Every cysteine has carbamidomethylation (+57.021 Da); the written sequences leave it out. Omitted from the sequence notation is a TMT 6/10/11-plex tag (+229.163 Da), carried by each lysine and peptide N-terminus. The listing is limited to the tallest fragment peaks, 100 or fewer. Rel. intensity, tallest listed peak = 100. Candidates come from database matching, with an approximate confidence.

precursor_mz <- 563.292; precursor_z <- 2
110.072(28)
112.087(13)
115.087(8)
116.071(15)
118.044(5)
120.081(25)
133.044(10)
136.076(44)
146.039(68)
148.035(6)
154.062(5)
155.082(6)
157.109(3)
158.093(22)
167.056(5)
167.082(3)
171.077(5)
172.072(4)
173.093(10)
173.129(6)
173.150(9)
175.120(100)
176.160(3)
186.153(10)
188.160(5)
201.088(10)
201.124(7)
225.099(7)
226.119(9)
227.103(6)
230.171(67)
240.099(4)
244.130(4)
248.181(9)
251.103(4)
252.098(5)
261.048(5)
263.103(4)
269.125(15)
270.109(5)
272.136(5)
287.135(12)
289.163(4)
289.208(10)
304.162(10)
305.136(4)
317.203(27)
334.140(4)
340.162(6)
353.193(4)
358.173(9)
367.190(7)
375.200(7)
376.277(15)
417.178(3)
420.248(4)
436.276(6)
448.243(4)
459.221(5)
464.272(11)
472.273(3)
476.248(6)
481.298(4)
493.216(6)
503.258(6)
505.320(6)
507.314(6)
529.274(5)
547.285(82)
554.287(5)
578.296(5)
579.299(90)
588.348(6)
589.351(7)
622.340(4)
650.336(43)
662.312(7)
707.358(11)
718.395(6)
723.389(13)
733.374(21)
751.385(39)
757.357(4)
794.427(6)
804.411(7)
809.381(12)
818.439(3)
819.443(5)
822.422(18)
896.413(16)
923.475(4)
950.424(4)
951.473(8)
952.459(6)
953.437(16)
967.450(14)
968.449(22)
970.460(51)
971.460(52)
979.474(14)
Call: SFN[Deamidated]ATAER - high
Modifications: deamidation on N3
Molecular formula: C45[13C]4H77N12[15N]O17
Matched intensity: 54%
From protein: Neural cell adhesion molecule 2 (Ncam2, O35136)
Location: 217-224
Organism: Mus musculus
Fragment annotation:
- y1 +R, 175.120
- y2 +E, 304.162
- y3 +A, 375.200
- y4 +T, 476.248
- y5 +A, 547.285
- y6 +N[Deamidated], 662.312
- y7 +F, 809.381
- b1 +S, 317.203
- b2 +F, 464.272
- b3 +N[Deamidated], 579.299
- b4 +A, 650.336
- b5 +T, 751.385
- b6 +A, 822.422
- b7 +E, 951.473
- y1-H2O, 157.109
- y1-NH3, 158.093
- y2-NH3, 287.135
- y3-NH3, 358.173
- y4-NH3, 459.221
- y5-H2O, 529.274
- b5-H2O, 733.374
- b6-H2O, 804.411
- a1, 289.208
- a2, 436.276
- a4, 622.340
- a5, 723.389
- a6, 794.427
- a7, 923.475
- parent-H2O++, 554.287
- int AT-H2O, 155.082
- int AT, 173.093
- int AE, 201.088
- int ATA-H2O, 226.119
- int ATA, 244.130
- int FN[Deamidated], 263.103
- int FN[Deamidated]A, 334.140
- immonium R-NH3, 112.087
- immonium F, 120.081
- whole tag, 230.171

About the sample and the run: The sample was sourced from Mus musculus. Experimental condition: strain: C57BL/6J; material: pancreatic islets.